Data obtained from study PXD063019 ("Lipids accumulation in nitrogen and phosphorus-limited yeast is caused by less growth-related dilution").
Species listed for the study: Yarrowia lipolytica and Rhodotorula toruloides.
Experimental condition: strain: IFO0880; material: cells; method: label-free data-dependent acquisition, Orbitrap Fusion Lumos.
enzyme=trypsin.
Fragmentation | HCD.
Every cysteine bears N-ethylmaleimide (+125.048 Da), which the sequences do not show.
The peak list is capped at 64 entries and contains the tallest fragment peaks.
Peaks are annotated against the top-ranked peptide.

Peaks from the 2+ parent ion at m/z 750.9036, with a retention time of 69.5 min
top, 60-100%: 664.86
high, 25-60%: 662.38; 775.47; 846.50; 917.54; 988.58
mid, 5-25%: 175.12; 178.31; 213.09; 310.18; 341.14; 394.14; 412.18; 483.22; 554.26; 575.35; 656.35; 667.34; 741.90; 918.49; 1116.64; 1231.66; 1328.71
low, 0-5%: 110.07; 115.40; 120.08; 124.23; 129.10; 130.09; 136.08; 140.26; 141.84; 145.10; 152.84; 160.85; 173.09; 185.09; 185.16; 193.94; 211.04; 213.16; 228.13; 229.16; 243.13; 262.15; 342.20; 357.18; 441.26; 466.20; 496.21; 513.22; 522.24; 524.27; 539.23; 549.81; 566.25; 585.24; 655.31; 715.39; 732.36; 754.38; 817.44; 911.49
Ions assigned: 175.12 [y1+ +R], 262.15 [y2+ +S], 575.35 [y5+ +SLL], 662.38 [y6+ +S], 775.47 [y7+ +I], 846.50 [y8+ +A], 917.54 [y9+ +A], 988.58 [y10+ +A], 1116.64 [y11+ +Q], 1231.66 [y12+ +D], 1328.71 [y13+ +P], 664.86 [y13++], 715.39 [y14++ +T], 173.09 [b2+ +AT], 513.22 [b5+ +PDQ], 549.81 [y11-H2O++], 656.35 [y13-NH3++], 566.25 [b6-H2O+], 145.10 [a2+], 741.90 [prec-H2O++], 185.09 [internal PD-CO], 213.09 [internal PD], 341.14 [internal PDQ], 412.18 [internal PDQA], 483.22 [internal PDQAA], 554.26 [internal PDQAAA]
First choice: ATPDQAAAISSLLSR, 0.99
Share of listed intensity explained: 78%
Backbone bonds with an ion: 12 of 14